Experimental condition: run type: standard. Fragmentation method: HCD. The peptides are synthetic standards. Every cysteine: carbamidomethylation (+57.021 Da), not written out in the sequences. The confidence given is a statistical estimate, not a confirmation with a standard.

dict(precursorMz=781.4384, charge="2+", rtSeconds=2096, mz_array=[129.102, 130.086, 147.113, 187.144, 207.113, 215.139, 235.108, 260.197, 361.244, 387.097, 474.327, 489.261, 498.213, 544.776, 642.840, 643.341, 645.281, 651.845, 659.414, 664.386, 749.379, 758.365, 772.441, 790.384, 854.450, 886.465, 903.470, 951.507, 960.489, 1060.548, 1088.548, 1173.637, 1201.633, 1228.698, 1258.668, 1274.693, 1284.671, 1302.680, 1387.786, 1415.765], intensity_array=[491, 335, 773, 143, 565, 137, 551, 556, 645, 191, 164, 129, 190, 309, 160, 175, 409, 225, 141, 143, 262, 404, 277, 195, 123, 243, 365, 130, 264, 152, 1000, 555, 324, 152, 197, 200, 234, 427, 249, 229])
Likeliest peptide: SFVGNREIGQITLK
Confidence: 0.99
Close rivals: -
Formula: C69H116N20O21 | Theoretical neutral mass: 1560.8624 Da
Identified fragments:
- y1+, 147.113
- y2+, 260.197
- y3+, 361.244
- y4+, 474.327
- y6+, 659.414
- y11+, 1228.698
- y12++, 664.386
- b2+, 235.108
- b7+, 790.384
- b8+, 903.470
- b9+, 960.489
- b10+, 1088.548
- b10++, 544.776
- b11+, 1201.633
- b12+, 1302.680
- b12++, 651.845
- b13+, 1415.765
- y1-H2O+, 129.102
- y1-NH3+, 130.086
- b12-H2O+, 1284.671
- b12-H2O++, 642.840
- a2+, 207.113
- a10+, 1060.548
- a11+, 1173.637
- a12+, 1274.693
- int(IT-CO), 187.144
- int(IT), 215.139
- b12-H2O++ isotope, 643.341